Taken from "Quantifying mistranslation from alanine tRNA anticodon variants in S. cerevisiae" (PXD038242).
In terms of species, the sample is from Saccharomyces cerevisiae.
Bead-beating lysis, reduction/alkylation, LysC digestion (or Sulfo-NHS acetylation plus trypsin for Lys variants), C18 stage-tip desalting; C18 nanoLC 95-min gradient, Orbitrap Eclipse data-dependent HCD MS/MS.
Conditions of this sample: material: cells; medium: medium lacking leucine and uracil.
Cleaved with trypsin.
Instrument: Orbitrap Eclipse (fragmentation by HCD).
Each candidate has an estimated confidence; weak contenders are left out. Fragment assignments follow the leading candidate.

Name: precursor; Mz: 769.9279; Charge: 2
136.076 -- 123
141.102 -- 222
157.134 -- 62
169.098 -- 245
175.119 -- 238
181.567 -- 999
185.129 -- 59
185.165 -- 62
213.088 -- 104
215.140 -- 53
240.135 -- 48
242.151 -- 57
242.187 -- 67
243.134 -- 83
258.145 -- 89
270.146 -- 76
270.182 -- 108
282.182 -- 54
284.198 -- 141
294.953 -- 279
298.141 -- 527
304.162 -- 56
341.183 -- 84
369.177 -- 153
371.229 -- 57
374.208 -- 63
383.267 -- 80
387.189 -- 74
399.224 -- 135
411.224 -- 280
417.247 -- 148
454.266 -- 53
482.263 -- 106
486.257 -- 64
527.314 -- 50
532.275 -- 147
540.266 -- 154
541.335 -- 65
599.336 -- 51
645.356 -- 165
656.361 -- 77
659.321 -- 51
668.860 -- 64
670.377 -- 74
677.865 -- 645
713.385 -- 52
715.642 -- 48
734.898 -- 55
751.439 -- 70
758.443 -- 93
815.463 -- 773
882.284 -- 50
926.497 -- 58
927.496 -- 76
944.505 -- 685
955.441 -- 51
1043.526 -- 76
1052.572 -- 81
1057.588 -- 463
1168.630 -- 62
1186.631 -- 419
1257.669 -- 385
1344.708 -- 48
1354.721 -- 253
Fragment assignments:
internal AP-CO 141.102
a2 157.134
internal AP 169.098
y1 175.119
b2 185.129
internal EL-CO 215.140
internal APA 240.135
internal EL 243.134
b3 282.182
internal GLL 284.198
internal PAE 298.141
y2 304.162
internal APAE 369.177
internal GLLD 399.224
internal PAEL 411.224
y3 417.247
a5 454.266
b5 482.263
y4 532.275
internal PAELE 540.266
y5 645.356
y12-H2O²⁺ 668.860
y12²⁺ 677.865
y13²⁺ 713.385
y6 758.443
y7 815.463
y8-H2O 926.497
y8 944.505
y9 1057.588
y10-H2O 1168.630
y10 1186.631
y11 1257.669
y12 1354.721
Proposed peptide: IAPAELEGLLDLER
Estimated probability: 99%
Chemical formula: C68H115N17O23
Error: +3.9 ppm
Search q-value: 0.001
Source protein: Fatty acid synthase subunit alpha (FAS2, P19097)
Position in protein: 1004-1017
Species: Saccharomyces cerevisiae
Precursor neutral mass: 1537.841 Da
Order taken from the database: none